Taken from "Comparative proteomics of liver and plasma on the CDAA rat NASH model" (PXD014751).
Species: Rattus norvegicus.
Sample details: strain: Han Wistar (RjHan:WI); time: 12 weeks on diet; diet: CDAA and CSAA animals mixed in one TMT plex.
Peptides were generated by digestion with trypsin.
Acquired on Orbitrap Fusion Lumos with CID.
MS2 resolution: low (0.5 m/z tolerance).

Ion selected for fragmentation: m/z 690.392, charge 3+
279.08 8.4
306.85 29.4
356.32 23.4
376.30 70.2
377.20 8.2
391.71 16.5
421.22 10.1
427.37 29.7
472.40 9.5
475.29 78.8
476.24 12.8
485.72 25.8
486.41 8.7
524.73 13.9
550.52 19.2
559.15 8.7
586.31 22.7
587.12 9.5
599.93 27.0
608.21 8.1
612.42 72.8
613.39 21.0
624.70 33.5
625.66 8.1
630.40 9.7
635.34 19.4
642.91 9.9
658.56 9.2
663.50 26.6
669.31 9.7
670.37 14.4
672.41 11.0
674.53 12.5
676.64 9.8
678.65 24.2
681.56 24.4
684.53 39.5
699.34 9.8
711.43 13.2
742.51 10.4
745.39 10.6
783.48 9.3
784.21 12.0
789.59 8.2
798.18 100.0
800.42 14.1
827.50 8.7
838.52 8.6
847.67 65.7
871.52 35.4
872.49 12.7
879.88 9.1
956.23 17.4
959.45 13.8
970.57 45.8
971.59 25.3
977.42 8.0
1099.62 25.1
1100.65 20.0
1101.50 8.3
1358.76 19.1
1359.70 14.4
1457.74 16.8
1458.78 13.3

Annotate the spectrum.
* 798.18 = b13^2
* 475.29 = y2
* 612.42 = y3
* 376.30 = y1
* 847.67 = b14^2
* 970.57 = y7 or b7
* 684.53 = precursor-H2O^3
* 871.52 = b6
* 306.85 = y3^2
* 599.93 = y9^2
* 485.72 = y7^2 or b7^2
* 1099.62 = y8 or b8
* 356.32 = y4^2
* 586.31 = b3
* 613.39 = y3+i
* 635.34 = y10^2
* 550.52 = b8^2 or y8^2
* 1358.76 = b11
* 1457.74 = b12
* 1359.70 = b11+i
* 800.42 = b5
* 1458.78 = b12+i
* 711.43 = y4
* 476.24 = y2+i
* 872.49 = b6+i
* 742.51 = y12^2
* 699.34 = b4
* 587.12 = b3+i
* 783.48 = b5-NH3
* 838.52 = b14-H2O^2
* 377.20 = y1+i

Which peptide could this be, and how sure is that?
[+229.1629]-NLELTAVEGSDVHVK[+229.1629] (0.99)

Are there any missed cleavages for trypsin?
It has none.

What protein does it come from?
Enoyl-[acyl-carrier-protein] reductase, mitochondrial (Mecr, Q9Z311), residues 62 to 76.

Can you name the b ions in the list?
b3, b4, b5, b6, b11, b12, b13 and b14.